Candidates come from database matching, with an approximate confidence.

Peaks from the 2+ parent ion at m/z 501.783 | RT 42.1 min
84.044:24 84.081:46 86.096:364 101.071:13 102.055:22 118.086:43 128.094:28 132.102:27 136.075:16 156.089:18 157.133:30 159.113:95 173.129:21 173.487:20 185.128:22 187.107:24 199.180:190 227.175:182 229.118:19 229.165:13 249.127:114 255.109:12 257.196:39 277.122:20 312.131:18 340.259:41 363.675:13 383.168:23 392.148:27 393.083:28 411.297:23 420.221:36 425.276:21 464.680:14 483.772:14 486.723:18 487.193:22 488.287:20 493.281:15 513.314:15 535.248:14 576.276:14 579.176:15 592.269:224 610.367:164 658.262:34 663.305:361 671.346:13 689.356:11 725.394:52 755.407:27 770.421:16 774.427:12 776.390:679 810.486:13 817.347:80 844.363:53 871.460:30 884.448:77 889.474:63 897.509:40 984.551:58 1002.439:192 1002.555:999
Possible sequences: {"LLLAGDRASS": 0.99}
Theoretical neutral mass: 1001.5506 Da
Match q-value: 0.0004
From protein: Plasma protease C1 inhibitor (SERPING1, P05155)
Position in protein: 13-22
Peaks accounted for:
84.044 24 none
84.081 46 none
86.096 364 Imm-L/I
101.071 13 none
102.055 22 none
118.086 43 none
128.094 28 none
132.102 27 none
136.075 16 none
156.089 18 none
157.133 30 internal LA-CO
159.113 95 none
173.129 21 none
173.487 20 none
185.128 22 internal LA
187.107 24 none
199.180 190 a2
227.175 182 b2
229.118 19 none
229.165 13 none
249.127 114 none
255.109 12 none
257.196 39 none
277.122 20 none
312.131 18 none
340.259 41 b3
363.675 13 none
383.168 23 none
392.148 27 none
393.083 28 none
411.297 23 b4
420.221 36 y4
425.276 21 none
464.680 14 none
483.772 14 none
486.723 18 none
487.193 22 none
488.287 20 none
493.281 15 none
513.314 15 none
535.248 14 y5
576.276 14 none
579.176 15 none
592.269 224 y6
610.367 164 none
658.262 34 none
663.305 361 y7
671.346 13 none
689.356 11 none
725.394 52 none
755.407 27 none
770.421 16 none
774.427 12 none
776.390 679 y8
810.486 13 b8
817.347 80 none
844.363 53 none
871.460 30 y9-H2O
884.448 77 none
889.474 63 y9
897.509 40 b9
984.551 58 none
1002.439 192 none
1002.555 999 precursor

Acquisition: Species: Homo sapiens. Sample details: run type: fraction series; strain: SK-N-MC expressing HLA-A*02:01; material: cells; health: Ewing sarcoma; treatment: untreated; extract: HLA class I peptides (bb7.2 immunoprecipitation); fraction: 5. The workflow contained no protease digestion step. The instrument was Orbitrap Fusion.